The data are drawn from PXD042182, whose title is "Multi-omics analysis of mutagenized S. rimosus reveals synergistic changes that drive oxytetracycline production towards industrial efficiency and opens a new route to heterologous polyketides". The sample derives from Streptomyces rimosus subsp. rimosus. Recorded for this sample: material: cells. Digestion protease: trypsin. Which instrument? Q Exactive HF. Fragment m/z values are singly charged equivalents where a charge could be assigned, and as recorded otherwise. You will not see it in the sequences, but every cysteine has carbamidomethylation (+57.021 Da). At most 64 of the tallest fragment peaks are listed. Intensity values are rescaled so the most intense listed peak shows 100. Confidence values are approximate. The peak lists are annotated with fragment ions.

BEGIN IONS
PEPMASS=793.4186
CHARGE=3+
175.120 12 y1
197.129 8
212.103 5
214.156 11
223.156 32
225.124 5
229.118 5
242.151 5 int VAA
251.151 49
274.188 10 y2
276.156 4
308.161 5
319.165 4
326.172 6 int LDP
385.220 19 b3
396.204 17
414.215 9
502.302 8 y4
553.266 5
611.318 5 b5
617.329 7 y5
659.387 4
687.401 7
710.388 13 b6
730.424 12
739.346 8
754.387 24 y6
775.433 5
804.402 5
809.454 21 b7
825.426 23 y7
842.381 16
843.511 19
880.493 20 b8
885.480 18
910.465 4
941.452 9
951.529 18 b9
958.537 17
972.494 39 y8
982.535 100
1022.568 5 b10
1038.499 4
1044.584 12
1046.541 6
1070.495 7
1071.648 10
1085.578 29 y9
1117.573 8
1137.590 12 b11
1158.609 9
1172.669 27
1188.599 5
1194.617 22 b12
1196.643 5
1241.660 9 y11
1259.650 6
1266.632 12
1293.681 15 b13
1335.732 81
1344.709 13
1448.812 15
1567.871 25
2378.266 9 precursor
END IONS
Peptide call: RLDPEVVAAADGVIFAHDVEVR, probability 99%
Monoisotopic mass: 2377.2390 Da
Mass error: -2.1 ppm
Backbone bonds with an ion: 17 of 21
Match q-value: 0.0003
Protein match: PTS system fructose-specific EIIABC component (fruA, A0ABY3Z528)
Location: 237-258
Residues whose order the peaks leave open: R1-D3, P4-E5, V19-E20